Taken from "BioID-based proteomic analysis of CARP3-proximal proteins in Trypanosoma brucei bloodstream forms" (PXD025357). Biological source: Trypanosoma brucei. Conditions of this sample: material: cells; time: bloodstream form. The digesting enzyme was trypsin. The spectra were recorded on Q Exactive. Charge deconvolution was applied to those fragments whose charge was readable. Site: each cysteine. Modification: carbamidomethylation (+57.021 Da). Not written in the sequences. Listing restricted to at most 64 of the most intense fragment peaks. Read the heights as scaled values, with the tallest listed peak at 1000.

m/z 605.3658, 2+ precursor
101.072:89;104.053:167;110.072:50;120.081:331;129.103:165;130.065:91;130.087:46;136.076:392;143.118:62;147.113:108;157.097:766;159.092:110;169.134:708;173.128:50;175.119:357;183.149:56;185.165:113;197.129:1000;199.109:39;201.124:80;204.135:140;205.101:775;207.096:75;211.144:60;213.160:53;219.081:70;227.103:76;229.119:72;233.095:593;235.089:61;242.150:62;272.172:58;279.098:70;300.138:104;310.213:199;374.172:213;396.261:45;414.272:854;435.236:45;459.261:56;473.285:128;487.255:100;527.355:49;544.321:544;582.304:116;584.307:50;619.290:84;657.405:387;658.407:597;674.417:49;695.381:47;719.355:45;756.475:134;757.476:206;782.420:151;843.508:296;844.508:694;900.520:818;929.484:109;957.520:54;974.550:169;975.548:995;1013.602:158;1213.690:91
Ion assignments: 147.113: y(1) +K; 204.135: y(2) +G; 414.272: y(4) +PL; 527.355: y(5) +I; 900.520: y(8) +PEF; 1013.602: y(9) +L; 197.129: b(2) +PV; 310.213: b(3) +L; 129.103: y(1)-H2O; 130.087: y(1)-NH3; 396.261: y(4)-H2O; 169.134: a(2); 374.172: int. PEF; 487.255: int. LPEF; 584.307: int. PEFIP; 120.081: immonium F
Peptide: PVLPEFIPLGK, confident
Elemental formula: C60H96N12O14 | Monoisotopic mass: 1208.7169 Da | Precursor mass error: +0.1 ppm | Matched intensity: 34% | Backbone bonds with an ion: 6 of 10 | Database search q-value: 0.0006 | Protein match: RNA-binding protein, putative (Tb11.02.3610, Q385I3) | Protein's organism: Trypanosoma brucei | Neutral mass: 1208.717 Da